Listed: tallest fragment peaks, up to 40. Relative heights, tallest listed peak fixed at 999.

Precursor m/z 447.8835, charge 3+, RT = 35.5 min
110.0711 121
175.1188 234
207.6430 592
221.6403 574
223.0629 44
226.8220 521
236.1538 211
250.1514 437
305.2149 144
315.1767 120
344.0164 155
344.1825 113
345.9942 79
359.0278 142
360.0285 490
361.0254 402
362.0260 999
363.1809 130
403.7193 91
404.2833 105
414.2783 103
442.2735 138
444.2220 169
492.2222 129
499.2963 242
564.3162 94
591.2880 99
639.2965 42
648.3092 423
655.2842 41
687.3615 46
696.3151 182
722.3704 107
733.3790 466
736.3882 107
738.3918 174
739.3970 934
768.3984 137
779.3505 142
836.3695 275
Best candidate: (tmtpro)-HGM(ox)GFEGMR
Confidence: 99%
Other contenders: n/a
Molecular formula: C50[13C]7H89N15[15N]2O16S2
Calculated mass: 1340.6290 Da
Precursor mass error: -0.3 ppm
Explained intensity: 30%
Residues whose order the peaks leave open: G7-M8
Marked peaks: 110.0711 -> imm H; 175.1188 -> y1; 221.6403 -> b1++; 250.1514 -> b2++; 305.2149 -> tag ion; 363.1809 -> y3; 414.2783 -> a1; 442.2735 -> b1; 492.2222 -> y4; 499.2963 -> b2; 639.2965 -> y5; 696.3151 -> y6; 779.3505 -> y7-CH4SO; 836.3695 -> y8-CH4SO

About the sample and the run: Proteins were subjected to digestion with trypsin. The measurements were made on Orbitrap Fusion Lumos.